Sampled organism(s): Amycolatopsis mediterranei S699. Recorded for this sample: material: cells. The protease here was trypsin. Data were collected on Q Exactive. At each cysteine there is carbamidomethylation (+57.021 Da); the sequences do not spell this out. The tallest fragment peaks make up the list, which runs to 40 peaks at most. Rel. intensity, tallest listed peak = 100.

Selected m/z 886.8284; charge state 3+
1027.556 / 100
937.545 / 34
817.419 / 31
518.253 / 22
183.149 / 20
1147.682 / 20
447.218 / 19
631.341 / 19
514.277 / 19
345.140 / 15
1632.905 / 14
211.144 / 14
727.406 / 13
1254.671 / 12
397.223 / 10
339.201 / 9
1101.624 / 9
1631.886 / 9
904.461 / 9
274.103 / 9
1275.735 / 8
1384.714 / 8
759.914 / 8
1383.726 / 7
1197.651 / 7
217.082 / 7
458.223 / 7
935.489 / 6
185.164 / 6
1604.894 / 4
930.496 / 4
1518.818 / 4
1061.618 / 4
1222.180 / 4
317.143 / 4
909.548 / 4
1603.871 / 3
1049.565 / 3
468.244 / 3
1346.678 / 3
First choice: TDGAILRPLPLQEGGLPLWIAGGGEK
Match probability: 99%
Molecular formula: C121H196N32O35
Backbone bonds with an ion: 17 of 25
Stretches of unproven order: T1-D2, L6-R7, P8-L9, P10-L11, G22-K26
Interpreted peaks:
1027.556 / 100 y10
937.545 / 34 b9
817.419 / 31 y8
518.253 / 22 y6
183.149 / 20 internal PL-CO
1147.682 / 20 b11
447.218 / 19 y5
631.341 / 19 y7
514.277 / 19 y10^2
345.140 / 15 b4
1632.905 / 14 none
211.144 / 14 internal PL
727.406 / 13 b7
1254.671 / 12 y13
397.223 / 10 internal PLW
339.201 / 9 internal PLQ
1101.624 / 9 none
1631.886 / 9 b16
904.461 / 9 none
274.103 / 9 b3
1275.735 / 8 b12
1384.714 / 8 none
759.914 / 8 b15^2
1383.726 / 7 y14
1197.651 / 7 y12
217.082 / 7 b2
458.223 / 7 b5
935.489 / 6 none
185.164 / 6 none
1604.894 / 4 none
930.496 / 4 y9
1518.818 / 4 b15
1061.618 / 4 none
1222.180 / 4 none
317.143 / 4 a4
909.548 / 4 a9
1603.871 / 3 none
1049.565 / 3 none
468.244 / 3 internal PLQE
1346.678 / 3 none